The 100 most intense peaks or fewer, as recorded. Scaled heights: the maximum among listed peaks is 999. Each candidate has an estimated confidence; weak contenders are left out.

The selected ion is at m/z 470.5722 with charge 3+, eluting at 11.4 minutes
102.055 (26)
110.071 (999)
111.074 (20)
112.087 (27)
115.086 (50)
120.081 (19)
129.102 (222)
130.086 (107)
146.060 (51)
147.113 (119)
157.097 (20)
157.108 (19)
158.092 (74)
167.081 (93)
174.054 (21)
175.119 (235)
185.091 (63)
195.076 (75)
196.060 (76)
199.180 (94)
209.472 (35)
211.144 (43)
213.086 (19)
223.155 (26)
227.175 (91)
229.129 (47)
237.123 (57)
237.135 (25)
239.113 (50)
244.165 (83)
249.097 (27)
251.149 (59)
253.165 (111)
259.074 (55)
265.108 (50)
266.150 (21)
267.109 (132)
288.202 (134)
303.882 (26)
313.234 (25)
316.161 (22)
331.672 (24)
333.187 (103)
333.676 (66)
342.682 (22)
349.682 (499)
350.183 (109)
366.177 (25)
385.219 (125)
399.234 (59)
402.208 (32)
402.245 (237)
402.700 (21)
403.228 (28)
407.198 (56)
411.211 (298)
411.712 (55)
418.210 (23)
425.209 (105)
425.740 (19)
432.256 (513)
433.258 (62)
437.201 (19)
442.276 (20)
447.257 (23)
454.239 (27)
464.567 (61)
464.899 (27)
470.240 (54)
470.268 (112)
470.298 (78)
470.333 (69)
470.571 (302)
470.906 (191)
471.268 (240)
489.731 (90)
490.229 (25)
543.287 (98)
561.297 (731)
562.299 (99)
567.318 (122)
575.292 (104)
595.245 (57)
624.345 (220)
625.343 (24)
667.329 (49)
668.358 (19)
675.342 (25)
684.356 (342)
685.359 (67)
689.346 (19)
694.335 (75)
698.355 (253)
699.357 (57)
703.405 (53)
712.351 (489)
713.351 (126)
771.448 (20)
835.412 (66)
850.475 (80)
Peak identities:
102.055 → Imm-E
110.071 → Imm-H
111.074 → Imm-H iso1
112.087 → Imm-R-NH3
157.108 → y1-H2O
158.092 → y1-NH3
175.119 → y1
229.129 → y2-NH3
239.113 → int HE-CO
249.097 → int HE-H2O
253.165 → b2-NH3
267.109 → int HE
316.161 → y3-NH3
333.187 → y3
349.682 → y6^2
350.183 → y6^2 iso1
366.177 → int HEV
385.219 → b3
418.210 → y7^2
425.209 → b6^2
432.256 → y4
433.258 → y4 iso1
464.567 → prec-H2O^3
464.899 → prec-H2O^3 iso1
470.571 → prec^3
470.906 → prec^3 iso1
489.731 → b7^2
490.229 → b7^2 iso1
543.287 → y5-H2O
561.297 → y5
562.299 → y5 iso1
575.292 → b4
684.356 → a5
685.359 → a5 iso1
694.335 → b5-H2O
698.355 → y6
699.357 → y6 iso1
712.351 → b5
713.351 → b5 iso1
835.412 → y7
Possible identities:
#1 LRDW(kyn)HHEVSAR: 0.90
Formula: C60H92N22O18
Intensity explained: 62%
Bond coverage: 7 of 10
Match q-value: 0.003

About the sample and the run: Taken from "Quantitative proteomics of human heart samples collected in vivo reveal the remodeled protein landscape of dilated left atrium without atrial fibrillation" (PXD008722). Organism: Homo sapiens. Recorded for this sample: material: right atrium biopsy; clinical group: mitral valve regurgitation; fraction: 11. The enzyme used for digestion was trypsin. Fragmentation by HCD; spectra measured on Q Exactive.